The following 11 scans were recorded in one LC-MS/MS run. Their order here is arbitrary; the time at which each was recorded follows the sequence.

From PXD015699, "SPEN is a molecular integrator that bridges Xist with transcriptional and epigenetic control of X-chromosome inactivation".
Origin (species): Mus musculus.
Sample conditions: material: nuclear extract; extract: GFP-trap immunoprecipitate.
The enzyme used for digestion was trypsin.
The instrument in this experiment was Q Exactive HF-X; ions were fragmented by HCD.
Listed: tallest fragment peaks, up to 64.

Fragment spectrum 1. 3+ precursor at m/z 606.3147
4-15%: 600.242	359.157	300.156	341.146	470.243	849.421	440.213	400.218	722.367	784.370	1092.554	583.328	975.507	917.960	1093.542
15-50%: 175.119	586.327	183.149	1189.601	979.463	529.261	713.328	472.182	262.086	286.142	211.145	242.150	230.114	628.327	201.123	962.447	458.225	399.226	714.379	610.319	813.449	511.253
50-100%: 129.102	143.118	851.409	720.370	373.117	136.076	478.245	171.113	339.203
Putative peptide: AVETGAVPLQMLETAMR - 0.99
Peak assignments: 143.12 a2 | 851.41 y7 | 720.37 y6 | 478.25 y4 | 171.11 b2 | 339.20 internal-PLQ | 175.12 y1 | 183.15 internal-PL-CO | 1189.60 y10 | 979.46 y8 | 529.26 b6 | 211.15 internal-PL | 242.15 internal-LQ | 230.11 internal-TGA | 628.33 b7 | 962.45 y8-NH3 | 458.23 b5 | 610.32 b7-H2O | 511.25 b6-H2O | 359.16 internal-ETGA | 300.16 b3 | 470.24 internal-PLQM | 440.21 b5-H2O | 1092.55 y9 | 583.33 internal-PLQML
RT (min): 85.8

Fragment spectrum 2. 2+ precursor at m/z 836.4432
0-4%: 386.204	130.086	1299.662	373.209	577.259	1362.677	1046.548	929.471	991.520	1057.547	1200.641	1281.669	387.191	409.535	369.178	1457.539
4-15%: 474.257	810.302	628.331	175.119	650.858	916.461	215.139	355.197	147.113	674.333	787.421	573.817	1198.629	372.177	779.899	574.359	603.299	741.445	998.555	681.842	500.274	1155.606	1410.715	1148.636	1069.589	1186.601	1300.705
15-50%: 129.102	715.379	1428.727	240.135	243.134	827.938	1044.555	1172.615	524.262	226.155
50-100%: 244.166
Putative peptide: IEEKQKELAETEPK - 0.99
Peak assignments: 244.17 y2 | 129.10 y1-H2O | 715.38 y12++ | 1428.73 b12 | 243.13 b2 | 827.94 prec-NH3++ | 1044.56 y9 | 1172.62 y10 | 226.16 y2-H2O | 474.26 y4 | 628.33 b5 | 650.86 y11++ | 916.46 y8 | 215.14 a2 | 355.20 y3-H2O | 147.11 y1 | 674.33 y6 | 787.42 y7 | 1198.63 b10 | 372.18 b3 | 779.90 y13++ | 603.30 y5 | 998.56 b8 | 500.27 b4 | 1155.61 y10-NH3 | 1410.72 b12-H2O | 1069.59 b9 | 1300.71 y11 | 386.20 internal-EKQ | 130.09 y1-NH3 | 1299.66 b11 | 373.21 y3 | 1281.67 b11-H2O
RT (min): 23.4

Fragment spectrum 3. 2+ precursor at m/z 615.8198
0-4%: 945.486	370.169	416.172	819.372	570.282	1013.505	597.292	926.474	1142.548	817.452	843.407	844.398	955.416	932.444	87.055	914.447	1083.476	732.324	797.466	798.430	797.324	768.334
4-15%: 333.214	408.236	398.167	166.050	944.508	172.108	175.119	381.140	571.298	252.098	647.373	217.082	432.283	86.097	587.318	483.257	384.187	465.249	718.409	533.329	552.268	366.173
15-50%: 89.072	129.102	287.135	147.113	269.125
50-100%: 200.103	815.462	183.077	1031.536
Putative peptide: AQSEPANTVSVK - 0.99
Peak assignments: 200.10 b2 | 815.46 y8 | 183.08 b2-NH3 | 1031.54 y10 | 129.10 y1-H2O | 287.14 b3 | 147.11 y1 | 269.13 b3-H2O | 333.21 y3 | 408.24 y8++ | 398.17 b4-H2O | 944.51 y9 | 172.11 a2 | 571.30 y11-H2O++ | 647.37 y6 | 217.08 internal-SE | 432.28 y4 | 483.26 internal-PANTV | 384.19 internal-PANT | 718.41 y7 | 533.33 y5 | 87.06 N immonium | 798.43 y8-NH3
RT (min): 25.8

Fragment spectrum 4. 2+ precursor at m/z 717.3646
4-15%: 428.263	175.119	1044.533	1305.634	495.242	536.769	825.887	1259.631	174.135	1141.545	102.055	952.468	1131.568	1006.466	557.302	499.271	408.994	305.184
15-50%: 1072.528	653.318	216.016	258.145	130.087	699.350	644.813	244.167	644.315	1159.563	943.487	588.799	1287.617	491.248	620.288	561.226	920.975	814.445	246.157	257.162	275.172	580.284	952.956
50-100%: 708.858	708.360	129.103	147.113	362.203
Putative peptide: ASLREKEEESQK - 0.99
Peak assignments: 708.86 prec-NH3++ | 708.36 prec-H2O++ | 129.10 y1-H2O | 147.11 y1 | 362.20 y3 | 1072.53 b9 | 258.15 y2-NH3 | 130.09 y1-NH3 | 644.81 b11++ isotope | 244.17 a3 | 644.32 b11++ | 1159.56 b10 | 943.49 b8 | 1287.62 b11 | 491.25 y4 | 620.29 y5 | 814.45 b7 | 257.16 y2-H2O | 275.17 y2 | 580.28 b10++ | 428.26 b4 | 1044.53 a9 | 536.77 b9++ | 1259.63 a11 | 1141.55 b10-H2O | 102.06 E immonium | 1131.57 a10 | 1006.47 y8 | 557.30 b5
RT (min): 16.7

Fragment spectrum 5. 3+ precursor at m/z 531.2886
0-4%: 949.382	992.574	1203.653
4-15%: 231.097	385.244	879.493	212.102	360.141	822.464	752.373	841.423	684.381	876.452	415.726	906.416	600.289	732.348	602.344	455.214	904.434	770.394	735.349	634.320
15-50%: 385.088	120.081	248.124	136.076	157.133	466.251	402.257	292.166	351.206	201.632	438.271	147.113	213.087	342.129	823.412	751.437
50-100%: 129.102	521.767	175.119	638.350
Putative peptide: EMKPNLGAIAEYKK - 0.99
Peak assignments: 129.10 y1-H2O | 638.35 y5 | 136.08 Y immonium | 438.27 y3 | 147.11 y1 | 823.41 b8-H2O | 751.44 y6 | 879.49 y8 | 822.46 y7 | 752.37 b7-H2O | 841.42 b8 | 600.29 b5 | 602.34 y11++ | 770.39 b7 | 992.57 y9 | 1203.65 y11
RT (min): 39.3

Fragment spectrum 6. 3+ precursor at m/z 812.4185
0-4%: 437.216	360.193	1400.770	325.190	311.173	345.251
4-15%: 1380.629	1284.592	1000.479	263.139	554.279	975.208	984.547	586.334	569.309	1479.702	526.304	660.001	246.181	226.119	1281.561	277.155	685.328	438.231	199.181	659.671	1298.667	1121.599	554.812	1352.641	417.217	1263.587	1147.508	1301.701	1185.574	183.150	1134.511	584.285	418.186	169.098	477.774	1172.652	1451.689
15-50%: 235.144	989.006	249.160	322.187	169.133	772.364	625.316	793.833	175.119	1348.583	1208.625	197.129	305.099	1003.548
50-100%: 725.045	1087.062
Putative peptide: YVPVSCEKEVEALLHLAHQNR - 0.99
Peak assignments: 725.05 y19+++ | 1087.06 y19++ | 235.14 a2 | 989.01 y17++ | 625.32 y5 | 175.12 y1 | 263.14 b2 | 554.28 y4 | 438.23 y7++ | 417.22 y3 | 1263.59 b11 | 1301.70 y11 | 1172.65 y10 | 360.19 b3 | 1400.77 y12
Likely also present: YLGGSM[+15.9949]DLSTFDFR [z=2] - 277.16 b2 | 322.19 y2 | 437.22 y3 | 584.29 y4 | 685.33 y5 | 772.36 y6 | 1147.51 y9 | 1348.58 y12
RT (min): 71.7

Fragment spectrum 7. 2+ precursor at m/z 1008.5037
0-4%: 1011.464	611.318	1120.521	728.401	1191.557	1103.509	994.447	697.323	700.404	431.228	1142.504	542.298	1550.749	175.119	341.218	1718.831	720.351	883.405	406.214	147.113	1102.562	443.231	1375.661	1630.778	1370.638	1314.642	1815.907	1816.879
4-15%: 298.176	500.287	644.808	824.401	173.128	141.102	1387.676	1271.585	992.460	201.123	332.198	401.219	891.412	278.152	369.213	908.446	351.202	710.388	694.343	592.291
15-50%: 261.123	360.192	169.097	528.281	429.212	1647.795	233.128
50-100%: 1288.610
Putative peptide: SLPAPYVPAQTGNQWQMK - 0.99
Peak assignments: 1288.61 y11 | 261.12 y2-NH3 | 360.19 internal-PYV | 169.10 internal-PA | 528.28 internal-PAPYV | 429.21 internal-PAPY | 1647.80 y14 | 298.18 b3 | 644.81 y11++ | 824.40 y14++ | 173.13 a2 | 141.10 internal-PA-CO | 1387.68 y12 | 1271.59 y11-NH3 | 992.46 y8 | 201.12 b2 | 891.41 y7 | 278.15 y2 | 369.21 b4 | 908.45 y16++ | 351.20 b4-H2O | 710.39 b7-H2O | 694.34 y12++ | 592.29 y4 | 611.32 b6-H2O | 1120.52 y9 | 728.40 b7 | 1191.56 y10 | 700.40 a7 | 431.23 internal-APYV | 1550.75 y13 | 341.22 a4 | 1718.83 y15 | 720.35 y5 | 406.21 y3 | 147.11 y1 | 1630.78 y14-NH3
RT (min): 65.7

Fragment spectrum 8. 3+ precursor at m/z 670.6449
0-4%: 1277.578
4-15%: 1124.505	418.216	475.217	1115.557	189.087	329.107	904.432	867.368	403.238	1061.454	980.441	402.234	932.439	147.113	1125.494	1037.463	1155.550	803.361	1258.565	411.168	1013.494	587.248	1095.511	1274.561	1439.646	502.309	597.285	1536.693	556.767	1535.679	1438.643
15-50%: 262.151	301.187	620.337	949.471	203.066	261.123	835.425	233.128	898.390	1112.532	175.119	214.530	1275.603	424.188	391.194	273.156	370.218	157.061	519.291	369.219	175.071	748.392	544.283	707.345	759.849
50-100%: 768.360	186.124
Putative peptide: SDSGKPYYYNSQTKESR - 0.99
Peak assignments: 768.36 y12++ | 186.12 internal-GK | 262.15 y2 | 620.34 y5 | 949.47 y8 | 203.07 b2 | 261.12 internal-PY | 835.43 y7 | 233.13 internal-PY-CO | 898.39 b8 | 1112.53 y9 | 175.12 y1 | 1275.60 y10 | 424.19 internal-PYY | 391.19 y3 | 273.16 internal-SGK | 519.29 y4 | 175.07 a2 | 748.39 y6 | 759.85 y12-NH3++ | 418.22 y7++ | 475.22 b5 | 329.11 b4-H2O | 904.43 y15++ | 1061.45 b9 | 932.44 y8-NH3 | 1258.57 y10-NH3 | 587.25 internal-PYYY | 1095.51 y9-NH3 | 1439.65 y11 isotope | 556.77 y9++ | 1438.64 y11
RT (min): 22.3

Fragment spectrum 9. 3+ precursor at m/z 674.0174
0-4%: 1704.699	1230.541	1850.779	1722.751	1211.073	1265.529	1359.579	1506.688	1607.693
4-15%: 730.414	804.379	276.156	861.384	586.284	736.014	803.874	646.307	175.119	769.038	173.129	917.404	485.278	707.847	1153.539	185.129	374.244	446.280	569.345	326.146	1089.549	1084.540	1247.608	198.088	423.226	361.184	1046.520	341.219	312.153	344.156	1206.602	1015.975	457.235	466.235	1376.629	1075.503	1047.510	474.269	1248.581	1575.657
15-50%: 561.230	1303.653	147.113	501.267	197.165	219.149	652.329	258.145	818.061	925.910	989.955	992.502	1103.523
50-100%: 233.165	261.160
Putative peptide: FILAGSQPDVFDTKPQEK - 0.99
Peak assignments: 233.17 a2 | 261.16 b2 | 1303.65 y11 | 147.11 y1 | 501.27 y4 | 652.33 y11++ | 258.15 y2-H2O | 992.50 y8 | 730.41 y6 | 276.16 y2 | 707.85 y12-NH3++ | 185.13 internal-LA | 374.24 b3 | 423.23 y7++ | 312.15 internal-PDV | 344.16 internal-AGSQ | 1206.60 y10
RT (min): 59.9

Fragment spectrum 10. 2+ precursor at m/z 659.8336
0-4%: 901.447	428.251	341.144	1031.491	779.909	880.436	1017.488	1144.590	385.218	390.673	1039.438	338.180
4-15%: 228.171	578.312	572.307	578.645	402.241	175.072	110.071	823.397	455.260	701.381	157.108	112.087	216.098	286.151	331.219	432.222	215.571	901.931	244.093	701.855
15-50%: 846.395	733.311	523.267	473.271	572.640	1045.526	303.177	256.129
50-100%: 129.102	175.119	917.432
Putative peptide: SSVKAIDGEEQR - 0.99
Peak assignments: 175.12 y1 | 917.43 y8 | 846.40 y7 | 733.31 y6 | 523.27 y9++ | 473.27 b5 | 1045.53 y9 | 303.18 y2 | 256.13 b3-H2O | 228.17 internal-VK | 175.07 b2 | 455.26 b5-H2O | 701.38 b7 | 157.11 y1-H2O | 112.09 R-NH3 immonium | 286.15 y2-NH3 | 432.22 y3 | 428.25 internal-KAID | 1144.59 y10
RT (min): 21.8

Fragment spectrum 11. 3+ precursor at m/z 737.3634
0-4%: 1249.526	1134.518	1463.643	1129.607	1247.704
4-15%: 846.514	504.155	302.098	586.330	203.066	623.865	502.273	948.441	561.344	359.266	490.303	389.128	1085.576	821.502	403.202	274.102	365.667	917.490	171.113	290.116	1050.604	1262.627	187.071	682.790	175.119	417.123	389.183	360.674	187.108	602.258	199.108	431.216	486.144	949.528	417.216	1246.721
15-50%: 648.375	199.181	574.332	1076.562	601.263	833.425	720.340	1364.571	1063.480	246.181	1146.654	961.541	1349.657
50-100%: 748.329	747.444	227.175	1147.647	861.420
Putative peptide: NRDGGTFISDADDVVSAMIVK - 0.99
Peak assignments: 748.33 b7 | 747.44 y7 | 861.42 b8 | 648.38 y6 | 1076.56 y10 | 601.26 b6 | 833.43 a8 | 720.34 a7 | 1364.57 b13 | 1063.48 b10 | 246.18 y2 | 961.54 y9 | 1349.66 y13 | 846.51 y8 | 302.10 internal-DAD | 203.07 internal-SD | 948.44 b9 | 561.34 y5 | 359.27 y3 | 490.30 y4 | 389.13 internal-SDAD | 403.20 internal-SAMI | 274.10 internal-SDA | 365.67 b7-H2O++ | 290.12 internal-SAM | 1262.63 y12 | 187.07 internal-DA | 682.79 b13++ | 417.12 internal-DADD | 389.18 internal-VSAM | 187.11 internal-VS | 431.22 b8++ | 1249.53 b12 | 1134.52 b11 | 1463.64 b14 | 1129.61 y11-H2O
RT (min): 82.2